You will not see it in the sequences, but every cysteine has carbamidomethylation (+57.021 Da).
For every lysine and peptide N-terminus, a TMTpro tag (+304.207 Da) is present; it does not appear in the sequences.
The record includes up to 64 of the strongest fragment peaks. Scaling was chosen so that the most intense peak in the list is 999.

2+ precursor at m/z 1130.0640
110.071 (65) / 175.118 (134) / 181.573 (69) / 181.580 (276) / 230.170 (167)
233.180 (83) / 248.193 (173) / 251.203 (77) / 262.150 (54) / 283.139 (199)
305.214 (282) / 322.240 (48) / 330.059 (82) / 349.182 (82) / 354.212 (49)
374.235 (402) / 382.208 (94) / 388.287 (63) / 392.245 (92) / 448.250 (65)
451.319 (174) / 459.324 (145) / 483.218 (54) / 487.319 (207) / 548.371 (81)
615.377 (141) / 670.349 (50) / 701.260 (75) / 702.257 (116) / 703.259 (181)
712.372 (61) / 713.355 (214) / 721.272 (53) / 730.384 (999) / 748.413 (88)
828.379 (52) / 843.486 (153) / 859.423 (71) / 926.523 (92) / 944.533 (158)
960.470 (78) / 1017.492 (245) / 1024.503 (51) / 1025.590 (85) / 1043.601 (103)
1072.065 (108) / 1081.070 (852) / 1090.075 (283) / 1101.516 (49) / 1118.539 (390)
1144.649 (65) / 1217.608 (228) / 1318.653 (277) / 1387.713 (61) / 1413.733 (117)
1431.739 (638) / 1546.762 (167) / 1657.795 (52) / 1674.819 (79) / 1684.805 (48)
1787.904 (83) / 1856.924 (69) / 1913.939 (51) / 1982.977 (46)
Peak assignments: 175.118 -> y1, 262.150 -> y2, 349.182 -> y3, 448.250 -> y4, 730.384 -> y7, 859.423 -> y8, 960.470 -> y9, 1017.492 -> y10, 1118.539 -> y11, 1217.608 -> y12, 1318.653 -> y13, 1431.739 -> y14, 1546.762 -> y15, 1674.819 -> y16, 1787.904 -> y17, 713.355 -> b3, 828.379 -> b4, 712.372 -> y7-H2O, 1101.516 -> y11-NH3, 1413.733 -> y14-H2O, 1657.795 -> y16-NH3, 487.319 -> b2-H3PO4, 615.377 -> b3-H3PO4, 843.486 -> b5-H3PO4, 944.533 -> b6-H3PO4, 1024.503 -> b6-H2O, 1043.601 -> b7-H3PO4, 1144.649 -> b8-H3PO4, 1081.070 -> parent-H3PO4++, 283.139 -> int(PGQ), 382.208 -> int(PGQV), 305.214 -> whole tag
Best candidate: S[Phospho]IQDLTVTGTEPGQVSSR
ID confidence: 99%
Calculated monoisotopic mass: 2258.1116 Da; Precursor mass error: +0.8 ppm; Explained intensity: 65%; Cleavages seen: 15 of 17; Protein: Mitogen-activated protein kinase kinase kinase 7 (Map3k7, Q62073)

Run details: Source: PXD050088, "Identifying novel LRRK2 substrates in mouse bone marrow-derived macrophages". This sample is of Mus musculus origin. The study asks how the Parkinson's disease-linked LRRK2 G2019S variant, and a kinase-dead D1994A mutant, change LRRK2 substrate phosphorylation in mouse bone marrow-derived macrophages after lysosomal damage. Wild-type and mutant macrophages, untreated or treated with LLOMe, were compared by TMTpro 16-plex proteomics and phosphoproteomics with four replicates per condition. Conditions of this sample: material: bone marrow-derived macrophages. Digestion: trypsin. Recorded with HCD fragmentation (instrument: Orbitrap Eclipse).